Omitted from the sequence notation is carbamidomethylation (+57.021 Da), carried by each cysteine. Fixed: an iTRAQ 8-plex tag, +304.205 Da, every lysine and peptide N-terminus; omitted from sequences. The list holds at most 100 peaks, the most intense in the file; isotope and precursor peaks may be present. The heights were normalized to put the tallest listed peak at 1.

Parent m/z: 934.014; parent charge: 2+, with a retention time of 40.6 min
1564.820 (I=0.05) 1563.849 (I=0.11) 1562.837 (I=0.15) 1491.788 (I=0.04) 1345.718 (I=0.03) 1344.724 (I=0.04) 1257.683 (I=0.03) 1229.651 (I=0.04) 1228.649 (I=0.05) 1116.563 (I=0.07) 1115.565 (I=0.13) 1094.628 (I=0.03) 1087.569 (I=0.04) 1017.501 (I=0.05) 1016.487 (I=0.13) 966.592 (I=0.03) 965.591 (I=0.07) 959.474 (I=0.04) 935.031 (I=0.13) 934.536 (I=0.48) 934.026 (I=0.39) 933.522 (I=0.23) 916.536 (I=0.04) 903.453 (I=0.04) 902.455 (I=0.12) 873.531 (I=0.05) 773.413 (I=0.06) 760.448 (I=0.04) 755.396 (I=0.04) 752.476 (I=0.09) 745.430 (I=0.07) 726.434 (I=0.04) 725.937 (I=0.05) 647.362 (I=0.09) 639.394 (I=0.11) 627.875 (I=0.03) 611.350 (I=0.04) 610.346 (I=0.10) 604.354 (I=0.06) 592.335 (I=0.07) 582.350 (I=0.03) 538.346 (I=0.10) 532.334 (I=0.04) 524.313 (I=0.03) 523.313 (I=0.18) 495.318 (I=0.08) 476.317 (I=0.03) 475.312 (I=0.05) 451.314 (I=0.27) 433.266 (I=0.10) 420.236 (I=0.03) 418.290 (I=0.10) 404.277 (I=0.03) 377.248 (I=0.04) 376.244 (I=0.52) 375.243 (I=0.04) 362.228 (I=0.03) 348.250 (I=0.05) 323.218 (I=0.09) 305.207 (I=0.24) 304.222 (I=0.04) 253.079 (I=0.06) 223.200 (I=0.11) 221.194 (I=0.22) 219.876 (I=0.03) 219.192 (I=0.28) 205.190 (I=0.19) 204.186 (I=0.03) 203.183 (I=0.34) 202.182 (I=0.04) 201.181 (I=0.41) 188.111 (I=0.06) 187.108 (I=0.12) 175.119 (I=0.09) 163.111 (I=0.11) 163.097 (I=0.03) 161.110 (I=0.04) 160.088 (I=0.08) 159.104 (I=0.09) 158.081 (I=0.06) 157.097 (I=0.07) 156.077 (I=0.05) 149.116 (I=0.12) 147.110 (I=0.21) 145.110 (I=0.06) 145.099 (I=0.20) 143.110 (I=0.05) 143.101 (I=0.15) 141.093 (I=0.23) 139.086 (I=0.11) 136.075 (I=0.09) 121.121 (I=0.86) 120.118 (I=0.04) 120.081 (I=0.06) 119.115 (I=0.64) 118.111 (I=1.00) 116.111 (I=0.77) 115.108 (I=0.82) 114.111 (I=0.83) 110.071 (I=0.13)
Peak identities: 451.314 y1 +K | 538.346 y2 +S | 639.394 y3 +T | 752.476 y4 +L | 965.591 y7 +GGV | 1094.628 y8 +E | 1257.683 y9 +Y | 1344.724 y10 +S | 1491.788 y11 +F | 376.244 b1 +A | 523.313 b2 +F | 610.346 b3 +S | 773.413 b4 +Y | 902.455 b5 +E | 959.474 b6 +G | 1016.487 b7 +G | 1115.565 b8 +V | 1228.649 b9 +L | 592.335 b3-H2O | 755.396 b4-H2O | 348.250 a1 | 495.318 a2 | 582.350 a3 | 1087.569 a8 | 136.075 imm. Y | 114.111 reporter | 115.108 reporter | 116.111 reporter | 118.111 reporter | 119.115 reporter | 120.118 reporter | 121.121 reporter | 377.248 b1 13C | 524.313 b2 13C | 611.350 b3 13C | 903.453 b5 13C | 966.592 y7 13C | 1116.563 b8 13C | 1229.651 b9 13C | 1345.718 y10 13C
Matches: {"AFSYEGGVLTSK": "90%"}
Mods: only the fixed ones
Chemical formula: C71[13C]14H135N19[15N]2O25
Monoisotopic mass: 1866.0348 Da
Protein match: Glucosidase II subunit alpha (C7M84_001073, A0A3R7PRD0)
Protein positions: 836-847
Specificity: one end was not made by the enzyme
Residues whose order the peaks leave open: none

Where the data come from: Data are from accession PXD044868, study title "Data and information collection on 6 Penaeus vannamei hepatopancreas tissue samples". Sample: Penaeus vannamei. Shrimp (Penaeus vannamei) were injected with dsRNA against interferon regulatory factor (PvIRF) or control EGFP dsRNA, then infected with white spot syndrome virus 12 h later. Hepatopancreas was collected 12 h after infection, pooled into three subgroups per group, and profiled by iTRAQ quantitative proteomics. Conditions of this sample: material: hepatopancreas; treatment: white spot syndrome virus infection; time: 12 h post infection. enzyme=trypsin. Which instrument? Q Exactive HF.